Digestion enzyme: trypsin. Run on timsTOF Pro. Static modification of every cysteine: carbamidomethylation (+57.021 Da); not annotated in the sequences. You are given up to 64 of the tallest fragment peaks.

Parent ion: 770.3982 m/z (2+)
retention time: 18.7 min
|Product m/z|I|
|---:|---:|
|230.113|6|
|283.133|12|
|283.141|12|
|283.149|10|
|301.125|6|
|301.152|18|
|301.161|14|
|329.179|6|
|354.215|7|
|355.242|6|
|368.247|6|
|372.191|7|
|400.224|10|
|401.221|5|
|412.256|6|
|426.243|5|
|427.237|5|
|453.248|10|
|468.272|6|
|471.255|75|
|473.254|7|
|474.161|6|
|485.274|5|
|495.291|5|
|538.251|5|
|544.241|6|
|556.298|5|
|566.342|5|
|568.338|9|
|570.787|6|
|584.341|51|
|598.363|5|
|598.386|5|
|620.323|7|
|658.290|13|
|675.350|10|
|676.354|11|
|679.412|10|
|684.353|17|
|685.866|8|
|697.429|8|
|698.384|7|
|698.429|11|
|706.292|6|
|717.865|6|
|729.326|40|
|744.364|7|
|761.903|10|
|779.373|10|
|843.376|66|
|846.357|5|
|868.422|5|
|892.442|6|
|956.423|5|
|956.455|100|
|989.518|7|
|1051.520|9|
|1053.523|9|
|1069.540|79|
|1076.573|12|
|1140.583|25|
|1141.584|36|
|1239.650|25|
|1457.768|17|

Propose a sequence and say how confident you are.
- ATQVAILNANYM[Oxidation]SK (confidence 0.99)

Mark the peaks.
230.113 → internal TQ
283.141 → b3-H2O
301.152 → b3
400.224 → b4
412.256 → internal QVAI
453.248 → b5-H2O
471.255 → b5
544.241 → y4
570.787 → y10++
584.341 → b6
620.323 → y11++
658.290 → y5
675.350 → y12-H2O++
679.412 → b7-H2O
684.353 → y12++
697.429 → b7
729.326 → y6
779.373 → y7-CH4SO
843.376 → y7
956.455 → y8
1051.520 → y9-H2O
1069.540 → y9
1076.573 → y10-CH4SO
1140.583 → y10
1141.584 → b11-H2O
1239.650 → y11

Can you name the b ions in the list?
b3, b4, b5, b6 and b7.